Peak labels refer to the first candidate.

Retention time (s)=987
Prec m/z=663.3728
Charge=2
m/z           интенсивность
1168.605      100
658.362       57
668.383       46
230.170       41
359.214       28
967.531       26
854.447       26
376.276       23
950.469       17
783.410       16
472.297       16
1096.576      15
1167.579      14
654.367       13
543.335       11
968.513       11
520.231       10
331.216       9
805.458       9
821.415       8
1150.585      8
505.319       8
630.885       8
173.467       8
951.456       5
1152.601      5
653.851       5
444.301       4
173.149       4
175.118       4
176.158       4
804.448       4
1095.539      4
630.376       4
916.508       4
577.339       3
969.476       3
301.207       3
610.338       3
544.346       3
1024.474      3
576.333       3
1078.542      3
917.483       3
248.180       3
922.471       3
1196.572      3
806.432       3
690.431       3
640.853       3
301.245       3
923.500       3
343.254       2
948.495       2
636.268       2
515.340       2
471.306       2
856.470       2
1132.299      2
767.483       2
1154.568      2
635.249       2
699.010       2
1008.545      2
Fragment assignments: y1 +K[TMT6plex] 376.28; y2 +E 505.32; y3 +Y 668.38; y4 +D 783.41; y5 +A 854.45; y6 +L 967.53; b1 +[TMT6plex]-E 359.21; b2 +L 472.30; b3 +A 543.34; b4 +D 658.36; b6 +YE 950.47; a1 331.22; a2 444.30; a3 515.34; a6 922.47; parent-H2O++ 654.37; whole tag 230.17
Sequence: [TMT6plex]-ELADYEK[TMT6plex]
Est. probability: 0.99
Alternative assignments: none
Intensity explained: 53%
Bond coverage: 6 of 6
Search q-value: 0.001
Source protein: Chromatin-remodelling complex ATPase ISWI2 (CHLRE_12g508150v5, Q4JLR9)
Residues: 897-903
Organism: Chlamydomonas reinhardtii
Neutral mass: 1324.731 Da
Order taken from the database: none

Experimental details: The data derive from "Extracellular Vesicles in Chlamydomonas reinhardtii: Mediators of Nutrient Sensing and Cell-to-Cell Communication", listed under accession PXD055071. This one is from Chlamydomonas reinhardtii. Digestion protease: trypsin. The peptide ions were fragmented by HCD; the mass spectrometer was Orbitrap Fusion.